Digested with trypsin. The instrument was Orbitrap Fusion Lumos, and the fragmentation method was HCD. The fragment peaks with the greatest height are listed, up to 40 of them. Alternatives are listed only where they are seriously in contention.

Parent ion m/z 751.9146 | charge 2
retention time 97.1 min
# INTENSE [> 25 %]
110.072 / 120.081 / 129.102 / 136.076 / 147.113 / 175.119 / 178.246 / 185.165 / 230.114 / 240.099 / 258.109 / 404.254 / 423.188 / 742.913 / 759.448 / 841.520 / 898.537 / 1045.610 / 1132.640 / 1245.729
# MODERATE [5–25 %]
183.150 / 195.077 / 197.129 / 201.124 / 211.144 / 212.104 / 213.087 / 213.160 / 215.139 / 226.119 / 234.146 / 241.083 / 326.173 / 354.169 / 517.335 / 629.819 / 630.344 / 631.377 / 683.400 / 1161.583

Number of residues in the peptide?
It has 14 residues.

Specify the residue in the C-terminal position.
Lysine, written K.

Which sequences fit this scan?
QEISFGPLNLGLSK
P(correct): 99%

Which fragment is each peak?
898.537 y_9; 1132.640 y_11; 258.109 b_2; 129.102 y_1-H2O; 841.520 y_8; 742.913 precursor-H2O²⁺; 120.081 imm(F); 240.099 b_2-H2O; 230.114 a_2; 1045.610 y_10; 404.254 y_4; 1245.729 y_12; 147.113 y_1; 234.146 y_2; 211.144 internal PL; 631.377 y_6; 241.083 b_2-NH3; 183.150 internal PL-CO; 517.335 y_5; 354.169 b_3-NH3; 201.124 internal IS